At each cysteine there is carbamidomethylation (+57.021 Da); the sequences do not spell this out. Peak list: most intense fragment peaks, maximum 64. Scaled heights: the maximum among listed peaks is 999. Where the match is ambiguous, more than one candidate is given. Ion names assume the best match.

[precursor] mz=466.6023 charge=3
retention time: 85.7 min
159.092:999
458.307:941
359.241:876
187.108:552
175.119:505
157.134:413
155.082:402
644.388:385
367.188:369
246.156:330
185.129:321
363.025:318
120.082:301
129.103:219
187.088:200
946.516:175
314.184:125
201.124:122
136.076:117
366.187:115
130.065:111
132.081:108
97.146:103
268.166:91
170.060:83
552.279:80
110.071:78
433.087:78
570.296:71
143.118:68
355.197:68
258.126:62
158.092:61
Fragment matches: {"y1": 175.119, "y2": 246.156, "y3": 359.241, "y4": 458.307, "y5": 644.388, "y9": 946.516, "b2": 185.129, "y1-NH3": 158.092, "y5-NH3²⁺": 314.184, "a2": 157.134, "PG internal": 155.082, "LS internal": 201.124, "AW internal": 258.126, "PGL internal": 268.166, "PGLS internal": 355.197, "imm(W)": 159.092}
Interpretation: LAPGLSGSAWVLAR
Confidence in the match: very strong, 99%
Mods: none
Elemental formula: C64H104N18O17
Calculated monoisotopic mass: 1396.7827 Da
Error: +1.7 ppm
Source protein: Biotin--[acetyl-CoA-carboxylase] ligase (birA, P29906)
Protein positions: 15-28
Protein's organism: Paracoccus denitrificans
Observed mass: 1396.785 Da
Residues the ladder does not order: L1-A2, P3-L5, S6-A9

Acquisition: This one is from Paracoccus denitrificans PD1222. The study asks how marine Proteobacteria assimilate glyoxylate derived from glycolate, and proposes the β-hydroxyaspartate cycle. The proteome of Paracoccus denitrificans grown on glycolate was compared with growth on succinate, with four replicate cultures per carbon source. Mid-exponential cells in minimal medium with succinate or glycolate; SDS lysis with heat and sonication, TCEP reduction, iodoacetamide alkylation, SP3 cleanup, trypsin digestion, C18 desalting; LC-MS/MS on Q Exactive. Conditions of this sample: strain: PD1222; material: cells; time: mid-exponential phase; extract: SDS lysate, tryptic peptides (SP3). enzyme=trypsin. The instrument was Q Exactive.